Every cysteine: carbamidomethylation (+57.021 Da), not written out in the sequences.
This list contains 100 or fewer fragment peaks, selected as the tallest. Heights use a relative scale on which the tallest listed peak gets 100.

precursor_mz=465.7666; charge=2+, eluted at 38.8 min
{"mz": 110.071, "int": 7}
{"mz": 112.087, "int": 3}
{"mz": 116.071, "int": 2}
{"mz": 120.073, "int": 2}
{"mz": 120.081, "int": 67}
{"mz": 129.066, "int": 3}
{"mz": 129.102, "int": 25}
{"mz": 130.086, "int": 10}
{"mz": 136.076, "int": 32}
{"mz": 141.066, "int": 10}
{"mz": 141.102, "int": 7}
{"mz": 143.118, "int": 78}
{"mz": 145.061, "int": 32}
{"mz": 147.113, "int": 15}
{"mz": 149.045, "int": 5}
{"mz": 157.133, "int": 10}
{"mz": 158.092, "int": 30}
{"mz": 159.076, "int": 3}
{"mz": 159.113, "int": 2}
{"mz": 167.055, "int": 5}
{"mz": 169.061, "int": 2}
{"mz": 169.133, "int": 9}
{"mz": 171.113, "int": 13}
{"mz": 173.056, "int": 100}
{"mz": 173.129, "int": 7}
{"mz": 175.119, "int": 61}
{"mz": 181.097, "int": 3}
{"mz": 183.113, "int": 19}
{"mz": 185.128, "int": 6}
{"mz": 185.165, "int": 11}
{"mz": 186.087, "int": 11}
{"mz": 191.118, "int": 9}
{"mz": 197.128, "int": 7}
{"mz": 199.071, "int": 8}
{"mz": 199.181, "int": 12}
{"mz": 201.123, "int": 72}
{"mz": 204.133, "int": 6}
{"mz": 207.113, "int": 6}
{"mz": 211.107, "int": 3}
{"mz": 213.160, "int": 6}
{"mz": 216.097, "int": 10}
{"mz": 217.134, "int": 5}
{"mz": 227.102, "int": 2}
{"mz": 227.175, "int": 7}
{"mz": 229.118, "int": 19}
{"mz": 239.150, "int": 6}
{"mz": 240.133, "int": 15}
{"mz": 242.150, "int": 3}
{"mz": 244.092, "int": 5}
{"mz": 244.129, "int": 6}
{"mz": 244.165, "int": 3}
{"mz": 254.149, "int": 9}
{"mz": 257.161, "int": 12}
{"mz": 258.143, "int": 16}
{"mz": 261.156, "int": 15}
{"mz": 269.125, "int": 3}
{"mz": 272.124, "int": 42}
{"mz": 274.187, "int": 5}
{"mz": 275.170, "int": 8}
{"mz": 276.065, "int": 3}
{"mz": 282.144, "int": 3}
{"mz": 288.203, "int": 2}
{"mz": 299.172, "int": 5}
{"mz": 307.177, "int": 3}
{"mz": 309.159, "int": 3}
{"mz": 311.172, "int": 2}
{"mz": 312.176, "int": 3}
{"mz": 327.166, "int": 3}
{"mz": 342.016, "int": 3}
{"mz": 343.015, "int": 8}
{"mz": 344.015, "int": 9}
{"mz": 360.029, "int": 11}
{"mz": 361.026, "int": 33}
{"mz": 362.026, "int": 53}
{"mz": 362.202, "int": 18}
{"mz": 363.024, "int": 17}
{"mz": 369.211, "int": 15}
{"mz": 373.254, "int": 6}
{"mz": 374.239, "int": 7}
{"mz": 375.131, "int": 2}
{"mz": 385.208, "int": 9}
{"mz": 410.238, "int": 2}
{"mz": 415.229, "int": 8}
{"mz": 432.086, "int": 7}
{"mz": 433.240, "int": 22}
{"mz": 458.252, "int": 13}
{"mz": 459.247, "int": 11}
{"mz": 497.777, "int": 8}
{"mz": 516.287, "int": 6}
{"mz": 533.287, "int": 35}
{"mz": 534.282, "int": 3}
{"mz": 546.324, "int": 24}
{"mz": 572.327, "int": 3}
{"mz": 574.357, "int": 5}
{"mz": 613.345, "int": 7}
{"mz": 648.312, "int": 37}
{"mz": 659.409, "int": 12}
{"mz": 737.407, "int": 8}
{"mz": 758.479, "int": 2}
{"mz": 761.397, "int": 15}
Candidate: [+43.0058]-EVLLASQK (probable)
Modified residues: carbamylation on the N-terminus
Elemental formula: C40H71N11O14
Calculated monoisotopic mass: 929.5182 Da
Precursor error: +0.5 ppm
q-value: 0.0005
From protein: Small ribosomal subunit protein bS16m (MRPS16, Q9Y3D3)
Protein positions: 117-124
Stretches of unproven order: none
Ions assigned: 129.102 y1-H2O | 130.086 y1-NH3 | 145.061 a1 | 147.113 y1 | 173.056 b1 | 244.129 a2 | 257.161 y2-H2O | 258.143 y2-NH3 | 272.124 b2 | 275.170 y2 | 362.202 y3 | 385.208 b3 | 415.229 y4-H2O | 433.240 y4 | 546.324 y5 | 659.409 y6 | 758.479 y7

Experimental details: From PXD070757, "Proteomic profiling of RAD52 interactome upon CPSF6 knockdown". The sample under study is from Homo sapiens. Recorded for this sample: strain: HEK293T; material: cells; genotype: control shRNA; treatment: RAD52-FLAG bait; extract: anti-FLAG immunoprecipitation. Cleavage enzyme: trypsin. Tandem mass spectra were obtained on Q Exactive by means of HCD fragmentation.